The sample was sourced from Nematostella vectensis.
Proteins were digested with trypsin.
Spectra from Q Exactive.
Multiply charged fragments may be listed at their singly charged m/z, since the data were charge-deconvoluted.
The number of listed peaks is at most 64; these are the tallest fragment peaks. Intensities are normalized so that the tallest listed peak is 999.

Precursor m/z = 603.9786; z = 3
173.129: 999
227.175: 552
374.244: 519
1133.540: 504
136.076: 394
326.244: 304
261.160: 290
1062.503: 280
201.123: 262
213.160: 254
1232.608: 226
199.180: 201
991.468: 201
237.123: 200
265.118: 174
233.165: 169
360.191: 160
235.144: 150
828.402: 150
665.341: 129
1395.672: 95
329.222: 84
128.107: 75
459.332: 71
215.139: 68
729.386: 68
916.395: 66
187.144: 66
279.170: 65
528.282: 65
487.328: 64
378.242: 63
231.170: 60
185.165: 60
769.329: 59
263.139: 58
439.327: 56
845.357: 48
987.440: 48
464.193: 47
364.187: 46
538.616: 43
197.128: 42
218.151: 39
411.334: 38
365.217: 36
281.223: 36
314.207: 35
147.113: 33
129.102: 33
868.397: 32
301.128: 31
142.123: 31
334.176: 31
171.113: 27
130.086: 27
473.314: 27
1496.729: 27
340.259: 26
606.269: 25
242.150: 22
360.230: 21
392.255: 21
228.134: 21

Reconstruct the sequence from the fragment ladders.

Neutral mass 1808.914 Da (precursor m/z 603.9786, 3+).

y series, read from the C-terminus, beginning at water plus a proton (19.018):
y1 147.113: +128.095 = K
y2 218.151: +71.038 = A
y3 365.217: +147.066 = F
y4 528.282: +163.065 = Y
y5 665.341: +137.059 = H
y6 828.402: +163.061 = Y
y7 991.468: +163.066 = Y
y8 1062.503: +71.035 = A
y9 1133.540: +71.037 = A
y10 1232.608: +99.068 = V
y11 1395.672: +163.064 = Y
y12 1496.729: +101.057 = T
MH+ - last y ion: 313.19 = a gap (residues unknown)

b ions: N-terminus first, starting mass one proton (1.007):
b2 201.123: +200.116 = maybe L/I + S, or T + V; order not shown
b3 314.207: +113.084 = L/I

These singly charged ions give only part of the sequence: {200.116}LTYVAAYYHYFAK. Each L may be isoleucine.

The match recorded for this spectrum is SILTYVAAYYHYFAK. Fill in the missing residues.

Gap 200.116 -> SI (200.116)
The whole peptide comes to 1808.914 Da, against 1808.914 measured.

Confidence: 0.99
Annotated peaks: [(147.113, "y1+"), (218.151, "y2+"), (365.217, "y3+"), (528.282, "y4+"), (665.341, "y5+"), (828.402, "y6+"), (991.468, "y7+"), (1062.503, "y8+"), (1133.540, "y9+"), (1232.608, "y10+"), (1395.672, "y11+"), (1496.729, "y12+"), (201.123, "b2+"), (314.207, "b3+"), (129.102, "y1-H2O+"), (130.086, "y1-NH3+"), (173.129, "a2+"), (171.113, "int VA"), (187.144, "int LT-CO"), (197.128, "int LT-H2O"), (199.180, "int IL-CO"), (215.139, "int LT"), (227.175, "int IL"), (235.144, "int YV-CO"), (237.123, "int TY-CO"), (242.150, "int VAA"), (263.139, "int YV"), (265.118, "int TY"), (301.128, "int YH"), (334.176, "int YVA"), (364.187, "int TYV"), (464.193, "int YYH"), (136.076, "immonium Y")]